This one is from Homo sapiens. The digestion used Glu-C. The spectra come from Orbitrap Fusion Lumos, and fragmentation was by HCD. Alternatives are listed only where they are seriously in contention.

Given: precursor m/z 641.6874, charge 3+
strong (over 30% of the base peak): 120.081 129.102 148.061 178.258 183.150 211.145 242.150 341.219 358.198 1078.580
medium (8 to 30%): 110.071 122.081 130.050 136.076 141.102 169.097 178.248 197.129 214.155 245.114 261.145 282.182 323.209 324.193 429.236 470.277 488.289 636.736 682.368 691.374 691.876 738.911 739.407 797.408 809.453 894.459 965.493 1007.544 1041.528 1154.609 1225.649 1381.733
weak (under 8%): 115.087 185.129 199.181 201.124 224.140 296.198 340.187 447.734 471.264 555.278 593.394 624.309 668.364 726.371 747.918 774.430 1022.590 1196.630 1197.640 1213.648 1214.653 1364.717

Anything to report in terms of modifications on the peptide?
No, none to report.

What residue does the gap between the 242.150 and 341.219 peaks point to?
With a residue mass of 99.068, valine (V) matches the gap of 99.069.

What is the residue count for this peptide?
Peptide length = 17 residues.

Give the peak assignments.
* 148.061 = y1 +E
* 261.145 = y2 +I
* 358.198 = y3 +P
* 429.236 = y4 +A
* 242.150 = b2 +QL
* 341.219 = b3 +V
* 488.289 = b4 +F
* 1213.648 = b10
* 1381.733 = b12 +PA
* 691.374 = b12++
* 747.918 = b13++ +I
* 130.050 = y1-H2O
* 340.187 = y3-H2O
* 1078.580 = y10-H2O
* 224.140 = b2-H2O
* 323.209 = b3-H2O
* 324.193 = b3-NH3
* 470.277 = b4-H2O
* 471.264 = b4-NH3
* 809.453 = b7-H2O
* 1196.630 = b10-NH3
* 1364.717 = b12-NH3
* 682.368 = b12-H2O++
* 738.911 = b13-H2O++
* 739.407 = b13-NH3++
* 774.430 = b14-H2O++
* 214.155 = a2
* 141.102 = int PA-CO
* 169.097 = int PA
* 183.150 = int PL-CO
* 185.129 = int AI
* 211.145 = int PL
* 282.182 = int PAI
* 726.371 = int PLEKEE
* 120.081 = Imm-F
* 691.876 = b12++ isotope
* 1197.640 = b10-NH3 isotope
* 1214.653 = b10 isotope

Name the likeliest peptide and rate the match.
1. QLVFPLEKEEPAIAPIE (confidence 99%)

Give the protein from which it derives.
U3 small nucleolar RNA-associated protein 14 homolog A (UTP14A, Q9BVJ6), residues 156 to 172.

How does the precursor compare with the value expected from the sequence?
Expected m/z 641.6873; deviation +0.2 ppm.

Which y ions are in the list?
y1, y2, y3 and y4.